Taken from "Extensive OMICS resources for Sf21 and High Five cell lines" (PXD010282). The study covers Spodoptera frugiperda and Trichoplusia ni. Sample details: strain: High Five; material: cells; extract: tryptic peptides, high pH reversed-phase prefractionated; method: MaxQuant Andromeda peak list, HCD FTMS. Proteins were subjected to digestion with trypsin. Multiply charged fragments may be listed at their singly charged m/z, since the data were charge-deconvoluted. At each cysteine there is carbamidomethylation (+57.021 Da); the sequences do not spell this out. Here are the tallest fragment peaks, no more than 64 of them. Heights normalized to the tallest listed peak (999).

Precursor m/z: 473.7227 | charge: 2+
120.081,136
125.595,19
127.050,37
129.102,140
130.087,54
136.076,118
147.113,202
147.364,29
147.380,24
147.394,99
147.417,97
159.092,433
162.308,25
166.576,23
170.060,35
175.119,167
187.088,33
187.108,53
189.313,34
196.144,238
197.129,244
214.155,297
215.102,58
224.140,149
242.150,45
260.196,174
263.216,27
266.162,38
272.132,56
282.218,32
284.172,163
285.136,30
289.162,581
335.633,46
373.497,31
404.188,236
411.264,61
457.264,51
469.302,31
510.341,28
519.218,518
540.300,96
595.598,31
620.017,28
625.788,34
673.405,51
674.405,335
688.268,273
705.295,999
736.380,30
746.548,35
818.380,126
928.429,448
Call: QLWDDNR, confident, 99%
Monoisotopic mass: 945.4304 Da
Bond coverage: 6 of 6
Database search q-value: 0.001
Protein match: SID1 transmembrane family member 1-like isoform X1 (LOC113502501, A0A7E5WGR4)
Protein positions: 290-296
Species: Trichoplusia ni
Fragment ions: y1 at 175.12 | y2 at 289.16 | y3 at 404.19 | y4 at 519.22 | y5 at 705.30 | y6 at 818.38 | b2 at 242.15 | y2-NH3 at 272.13 | y5-NH3 at 688.27 | b2-H2O at 224.14 | a2 at 214.16 | W immonium at 159.09